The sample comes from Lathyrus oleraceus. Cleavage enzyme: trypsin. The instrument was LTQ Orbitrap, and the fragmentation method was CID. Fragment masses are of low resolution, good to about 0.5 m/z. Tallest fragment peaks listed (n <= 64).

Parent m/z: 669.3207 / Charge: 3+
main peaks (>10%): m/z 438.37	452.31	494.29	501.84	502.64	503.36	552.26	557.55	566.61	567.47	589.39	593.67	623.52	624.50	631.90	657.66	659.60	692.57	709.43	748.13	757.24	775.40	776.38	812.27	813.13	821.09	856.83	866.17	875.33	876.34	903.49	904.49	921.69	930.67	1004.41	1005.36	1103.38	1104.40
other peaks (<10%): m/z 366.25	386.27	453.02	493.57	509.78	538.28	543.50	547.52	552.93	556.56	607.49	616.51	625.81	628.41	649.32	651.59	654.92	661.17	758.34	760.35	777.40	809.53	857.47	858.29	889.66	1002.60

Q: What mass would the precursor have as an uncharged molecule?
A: The neutral mass is 2004.940 Da, from (m/z − 1.00728) × 3.

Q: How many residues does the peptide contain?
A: A total of 17 residues.

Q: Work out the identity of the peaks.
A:
mz,ion
589.39,y5
775.40,y7
903.49,y8
452.31,y8^2
1002.60,y9
501.84,y9^2
566.61,y10^2
692.57,y12^2
821.09,y14^2
889.66,y15^2
593.67,y15^3
366.25,b3
494.29,b4
760.35,b6
875.33,b7
438.37,b7^2
1004.41,b8
502.64,b8^2
1103.38,b9
552.26,b9^2
616.51,b10^2
709.43,b12^2
809.53,b14^2
866.17,b15^2
930.67,b16^2
557.55,y10-18^2
776.38,y7+i
876.34,b7+i
904.49,y8+i
1005.36,b8+i
1104.40,b9+i

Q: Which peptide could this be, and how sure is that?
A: [Acetyl]-ADHQEHDEVKGESLLEK (prob. 99%)

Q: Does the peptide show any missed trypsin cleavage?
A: 1, on the C-terminal side of K10.

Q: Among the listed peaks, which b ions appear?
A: b3, b4, b6, b7, b8, b9, b10, b12, b14, b15 and b16.

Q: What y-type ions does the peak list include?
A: y5, y7, y8, y9, y10, y12, y14 and y15.